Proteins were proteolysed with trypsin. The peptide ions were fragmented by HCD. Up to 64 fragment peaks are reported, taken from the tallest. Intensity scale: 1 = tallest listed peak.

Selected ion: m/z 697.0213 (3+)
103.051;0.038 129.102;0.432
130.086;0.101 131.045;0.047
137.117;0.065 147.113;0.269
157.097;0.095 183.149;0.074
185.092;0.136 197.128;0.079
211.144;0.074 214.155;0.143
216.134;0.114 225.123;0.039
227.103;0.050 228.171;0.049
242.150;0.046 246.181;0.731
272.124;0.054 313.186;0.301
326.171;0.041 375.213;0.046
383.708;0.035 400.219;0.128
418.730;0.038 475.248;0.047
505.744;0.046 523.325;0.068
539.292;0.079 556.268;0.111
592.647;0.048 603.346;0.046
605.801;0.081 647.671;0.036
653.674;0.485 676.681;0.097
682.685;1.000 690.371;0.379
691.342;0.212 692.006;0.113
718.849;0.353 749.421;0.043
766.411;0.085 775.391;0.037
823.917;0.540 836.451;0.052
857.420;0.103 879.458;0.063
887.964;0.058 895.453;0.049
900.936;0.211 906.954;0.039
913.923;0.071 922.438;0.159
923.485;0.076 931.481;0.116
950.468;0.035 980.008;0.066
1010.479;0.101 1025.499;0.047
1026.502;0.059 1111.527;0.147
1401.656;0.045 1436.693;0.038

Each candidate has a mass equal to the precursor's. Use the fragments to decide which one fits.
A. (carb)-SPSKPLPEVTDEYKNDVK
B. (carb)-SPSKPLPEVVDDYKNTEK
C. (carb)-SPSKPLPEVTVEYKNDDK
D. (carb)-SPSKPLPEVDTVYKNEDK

The peptide is (carb)-SPSKPLPEVTDEYKNDVK (A). Matches (b and y ions) = 22 for A, 14 for B, 15 for C and 14 for D.

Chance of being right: 99%
Fragment annotation:
- 103.051: a1
- 129.102: y1-H2O
- 130.086: y1-NH3
- 131.045: b1
- 147.113: y1
- 157.097: internal PS-CO
- 183.149: internal PL-CO
- 185.092: internal PS
- 211.144: internal PL
- 216.134: internal SK
- 227.103: internal PE
- 228.171: y2-H2O
- 246.181: y2
- 313.186: internal PSK
- 326.171: internal PEV
- 383.708: y6²⁺
- 475.248: y4
- 505.744: y8²⁺
- 523.325: internal PSKPL
- 556.268: y9²⁺
- 603.346: y5
- 605.801: y10²⁺
- 653.674: y17³⁺
- 691.342: prec-NH3³⁺
- 718.849: y12²⁺
- 766.411: y6
- 775.391: y13²⁺
- 823.917: y14²⁺
- 879.458: b8
- 887.964: y15²⁺
- 895.453: y7
- 913.923: b16-NH3²⁺
- 922.438: b16²⁺
- 931.481: y16²⁺
- 980.008: y17²⁺
- 1010.479: y8
- 1111.527: y9
- 1436.693: y12